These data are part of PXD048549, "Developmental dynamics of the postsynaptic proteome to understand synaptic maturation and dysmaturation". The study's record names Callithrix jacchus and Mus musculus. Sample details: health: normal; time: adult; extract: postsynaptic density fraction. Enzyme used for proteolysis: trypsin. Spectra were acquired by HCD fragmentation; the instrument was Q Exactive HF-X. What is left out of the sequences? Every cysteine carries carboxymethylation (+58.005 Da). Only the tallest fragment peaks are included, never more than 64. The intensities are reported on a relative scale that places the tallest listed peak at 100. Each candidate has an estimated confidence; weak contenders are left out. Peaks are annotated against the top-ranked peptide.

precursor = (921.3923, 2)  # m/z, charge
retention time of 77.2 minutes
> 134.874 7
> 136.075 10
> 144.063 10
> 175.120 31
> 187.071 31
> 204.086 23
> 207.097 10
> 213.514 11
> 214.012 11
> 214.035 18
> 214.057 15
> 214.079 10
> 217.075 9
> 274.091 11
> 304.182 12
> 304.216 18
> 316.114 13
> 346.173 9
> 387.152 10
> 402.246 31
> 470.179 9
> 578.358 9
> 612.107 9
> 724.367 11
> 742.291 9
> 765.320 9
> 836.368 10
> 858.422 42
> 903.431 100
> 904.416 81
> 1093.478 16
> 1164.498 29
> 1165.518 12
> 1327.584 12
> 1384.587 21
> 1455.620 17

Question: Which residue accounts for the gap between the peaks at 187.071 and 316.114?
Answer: The residue matching the gap of 129.043 is glutamate (E), residue mass 129.043.

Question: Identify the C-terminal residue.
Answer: S, that is, serine.

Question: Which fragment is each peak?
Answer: 207.097 y2; 836.368 y7; 1093.478 y9; 1164.498 y10; 1327.584 y11; 1384.587 y12; 1455.620 y13; 187.071 b2; 316.114 b3; 387.152 b4; 136.075 imm Y

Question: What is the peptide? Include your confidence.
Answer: GEEAAGYAQESQREETS (prob. 0.99)

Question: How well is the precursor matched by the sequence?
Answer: -0.6 ppm, based on a calculated m/z of 921.3928.

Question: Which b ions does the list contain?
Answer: b2, b3 and b4.